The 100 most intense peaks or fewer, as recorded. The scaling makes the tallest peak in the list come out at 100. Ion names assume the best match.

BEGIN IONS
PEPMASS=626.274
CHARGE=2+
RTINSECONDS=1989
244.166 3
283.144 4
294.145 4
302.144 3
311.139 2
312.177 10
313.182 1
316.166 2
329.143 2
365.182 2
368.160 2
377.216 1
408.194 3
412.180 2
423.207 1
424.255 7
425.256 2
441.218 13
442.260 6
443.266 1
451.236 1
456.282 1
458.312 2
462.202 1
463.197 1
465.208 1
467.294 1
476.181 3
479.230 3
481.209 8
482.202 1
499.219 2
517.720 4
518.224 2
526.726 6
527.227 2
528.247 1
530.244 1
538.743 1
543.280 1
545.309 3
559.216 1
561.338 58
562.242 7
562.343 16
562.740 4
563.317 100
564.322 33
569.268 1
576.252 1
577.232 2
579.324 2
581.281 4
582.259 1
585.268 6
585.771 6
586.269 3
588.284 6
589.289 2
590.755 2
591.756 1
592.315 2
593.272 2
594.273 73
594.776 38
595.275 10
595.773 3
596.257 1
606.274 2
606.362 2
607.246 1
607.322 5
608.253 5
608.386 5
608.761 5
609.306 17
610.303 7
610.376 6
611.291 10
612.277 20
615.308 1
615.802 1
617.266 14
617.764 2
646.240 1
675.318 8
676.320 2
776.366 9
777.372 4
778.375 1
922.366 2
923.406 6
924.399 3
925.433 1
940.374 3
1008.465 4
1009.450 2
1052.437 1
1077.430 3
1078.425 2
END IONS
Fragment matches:
m/z 312.177: y2
m/z 441.218: y3
m/z 588.284: y4
m/z 675.318: y5
m/z 776.366: y6
m/z 923.406: y7
m/z 462.202: y7 2+
m/z 1052.437: y8
m/z 526.726: y8 2+
m/z 562.242: y9 2+
m/z 590.755: y10 2+
m/z 329.143: b4
m/z 476.181: b5
m/z 577.232: b6
m/z 940.374: b9
m/z 1077.430: b10
m/z 423.207: y3-H2O
m/z 517.720: y8-H2O 2+
m/z 530.244: y9-CH4SO 2+
m/z 311.139: b4-H2O
m/z 412.180: b5-CH4SO
m/z 559.216: b6-H2O
m/z 646.240: b7-H2O
m/z 922.366: b9-H2O
m/z 594.273: precursor-CH4SO 2+
m/z 617.266: precursor-H2O 2+
m/z 313.182: y2 isotope
m/z 518.224: y8-H2O 2+ isotope
m/z 527.227: y8 2+ isotope
m/z 562.740: y9 2+ isotope
m/z 589.289: y4 isotope
m/z 594.776: precursor-CH4SO 2+ isotope
m/z 595.275: precursor-CH4SO 2+ 2nd isotope
m/z 595.773: precursor-CH4SO 2+ 3rd isotope
m/z 617.764: precursor-H2O 2+ isotope
m/z 676.320: y5 isotope
m/z 777.372: y6 isotope
m/z 778.375: y6 2nd isotope
m/z 1078.425: b10 isotope
ID: AGAEM[+15.9949]TSFEHR 0.99
Calculated monoisotopic mass: 1250.5350 Da
Explained intensity: 39%
Backbone bonds with an ion: 10 of 10
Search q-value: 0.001
Precursor neutral mass: 1250.533 Da

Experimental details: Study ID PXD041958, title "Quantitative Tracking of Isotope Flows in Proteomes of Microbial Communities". Sample conditions: organism: acid mine drainage microbial community; material: biofilm; time: time point 0; setting: laboratory bioreactor, 40 °C, aerobic. Protein cleavage by trypsin. Spectra were acquired by CID fragmentation; the instrument was LTQ Orbitrap Velos.